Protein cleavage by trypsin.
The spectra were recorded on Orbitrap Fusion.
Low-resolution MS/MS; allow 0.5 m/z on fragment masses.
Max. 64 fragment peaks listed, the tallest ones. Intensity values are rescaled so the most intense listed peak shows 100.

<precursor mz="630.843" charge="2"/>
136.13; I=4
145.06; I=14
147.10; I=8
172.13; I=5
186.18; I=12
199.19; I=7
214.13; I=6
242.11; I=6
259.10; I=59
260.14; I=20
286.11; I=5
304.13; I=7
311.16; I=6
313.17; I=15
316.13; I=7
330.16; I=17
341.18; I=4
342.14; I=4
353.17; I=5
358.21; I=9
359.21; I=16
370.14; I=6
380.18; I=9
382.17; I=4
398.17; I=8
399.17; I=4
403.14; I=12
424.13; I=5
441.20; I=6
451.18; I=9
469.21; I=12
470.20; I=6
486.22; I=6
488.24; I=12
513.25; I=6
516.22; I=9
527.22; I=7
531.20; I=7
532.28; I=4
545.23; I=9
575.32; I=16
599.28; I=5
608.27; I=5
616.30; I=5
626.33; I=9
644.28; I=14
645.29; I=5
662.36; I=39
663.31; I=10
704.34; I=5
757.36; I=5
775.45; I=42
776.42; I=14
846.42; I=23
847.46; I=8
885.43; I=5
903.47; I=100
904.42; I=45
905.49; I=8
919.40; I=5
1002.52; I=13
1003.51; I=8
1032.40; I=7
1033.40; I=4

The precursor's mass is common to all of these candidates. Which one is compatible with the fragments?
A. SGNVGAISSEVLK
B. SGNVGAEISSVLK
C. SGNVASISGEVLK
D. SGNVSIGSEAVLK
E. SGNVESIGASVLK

A, which is SGNVGAISSEVLK.

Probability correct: 99%
Identified fragments:
- y1, 147.10
- y2, 260.14
- y3, 359.21
- y4, 488.24
- y5, 575.32
- y6, 662.36
- y7, 775.45
- y8, 846.42
- y9, 903.47
- y10, 1002.52
- b2, 145.06
- b3, 259.10
- b4, 358.21
- b6, 486.22
- b7, 599.28
- y6-18, 644.28
- y7-18, 757.36
- b5-17, 398.17
- b6-17, 469.21
- a4, 330.16
- y6 M+1, 663.31
- y7 M+1, 776.42
- y8 M+1, 847.46
- y9 M+1, 904.42
- y10 M+1, 1003.51